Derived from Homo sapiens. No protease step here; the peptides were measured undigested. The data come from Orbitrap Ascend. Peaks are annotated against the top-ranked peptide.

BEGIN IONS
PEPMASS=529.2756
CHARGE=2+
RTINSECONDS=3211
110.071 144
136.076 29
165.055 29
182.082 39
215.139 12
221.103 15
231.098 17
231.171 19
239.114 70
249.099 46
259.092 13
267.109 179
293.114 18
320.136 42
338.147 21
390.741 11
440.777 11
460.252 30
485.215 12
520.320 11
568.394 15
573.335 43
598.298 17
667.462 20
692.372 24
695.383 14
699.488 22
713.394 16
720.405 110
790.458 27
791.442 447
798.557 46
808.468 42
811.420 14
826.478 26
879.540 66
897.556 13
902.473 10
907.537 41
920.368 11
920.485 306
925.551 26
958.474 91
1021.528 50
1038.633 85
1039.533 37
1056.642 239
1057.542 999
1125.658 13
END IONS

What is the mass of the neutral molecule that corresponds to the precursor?
1056.537 Da = 2 × (m/z − 1.00728).

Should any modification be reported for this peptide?
No, there is none to report.

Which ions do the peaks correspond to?
Imm-H 110.071, a2 239.114, b2-H2O 249.099, b2 267.109, b3-H2O 320.136, b3 338.147, y4 460.252, b4 485.215, y5 573.335, b5 598.298, y6 720.405, y7 791.442, b7 811.420, y8-H2O 902.473, y8 920.485, precursor 1057.542

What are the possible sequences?
1. HEAFLGREV 0.98
Likely co-fragmented peptide: EEVARKLVI [z=2] - y2 231.171, b2 259.092, y6 699.488, b6 713.394, y7 798.557, b7 826.478, b8 925.551